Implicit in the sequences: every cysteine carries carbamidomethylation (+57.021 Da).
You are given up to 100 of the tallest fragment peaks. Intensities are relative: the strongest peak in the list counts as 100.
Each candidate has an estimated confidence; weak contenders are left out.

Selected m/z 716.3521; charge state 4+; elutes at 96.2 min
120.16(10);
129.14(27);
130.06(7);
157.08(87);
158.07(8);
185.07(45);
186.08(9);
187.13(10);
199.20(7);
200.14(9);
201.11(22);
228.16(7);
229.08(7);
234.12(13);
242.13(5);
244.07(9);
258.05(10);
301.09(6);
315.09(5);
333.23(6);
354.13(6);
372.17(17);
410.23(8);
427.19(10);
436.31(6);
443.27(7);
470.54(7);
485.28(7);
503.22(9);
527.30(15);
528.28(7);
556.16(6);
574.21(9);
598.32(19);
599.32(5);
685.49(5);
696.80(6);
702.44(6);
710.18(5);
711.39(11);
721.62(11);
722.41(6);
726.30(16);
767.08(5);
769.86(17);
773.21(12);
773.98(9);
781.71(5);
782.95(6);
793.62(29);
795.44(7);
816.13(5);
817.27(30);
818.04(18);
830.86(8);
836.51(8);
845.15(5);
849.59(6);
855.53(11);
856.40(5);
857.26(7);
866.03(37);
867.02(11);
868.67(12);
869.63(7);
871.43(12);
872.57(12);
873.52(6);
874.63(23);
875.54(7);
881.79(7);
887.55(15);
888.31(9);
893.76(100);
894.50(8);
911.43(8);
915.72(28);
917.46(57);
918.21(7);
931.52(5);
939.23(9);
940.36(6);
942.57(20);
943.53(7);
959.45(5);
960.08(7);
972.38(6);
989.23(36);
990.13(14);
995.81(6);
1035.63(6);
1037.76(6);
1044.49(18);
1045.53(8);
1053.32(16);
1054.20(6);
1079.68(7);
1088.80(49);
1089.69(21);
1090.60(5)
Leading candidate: IAGGGEAMAQFVGKGHDFFACLAGHVSK
ID confidence: 99%
Elemental formula: C127H192N36O36S2; Precursor error: +1.8 ppm; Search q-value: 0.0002; From protein: Pyridoxamine 5'-phosphate oxidase family protein (N4G62_15160, A0ABU5LTW1)
Labelled peaks:
120.16	immonium F
129.14	y1-H2O
157.08	a2
185.07	b2
234.12	y2
242.13	b3
333.23	y3
485.28	b6
527.30	y5
528.28	y5 isotope
556.16	b7
598.32	y6
599.32	y6 isotope
711.39	y7
726.30	y20+++
769.86	y21+++
793.62	y22+++
836.51	y23+++
855.53	y24+++
866.03	y16++
871.43	y8
874.63	y25+++
887.55	b18++
893.76	y26+++
915.72	y17++
917.46	y27+++
942.57	y9
943.53	y9 isotope
989.23	y18++
1053.32	y19++
1088.80	y20++

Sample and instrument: The study's record names Rhizobium sp. Leaf68 and Sphingomonas sp. Leaf257. Proteolysis: trypsin. Precursors were fragmented using HCD; instrument: Orbitrap Fusion. The fragment scans are low resolution (about ±0.5 m/z).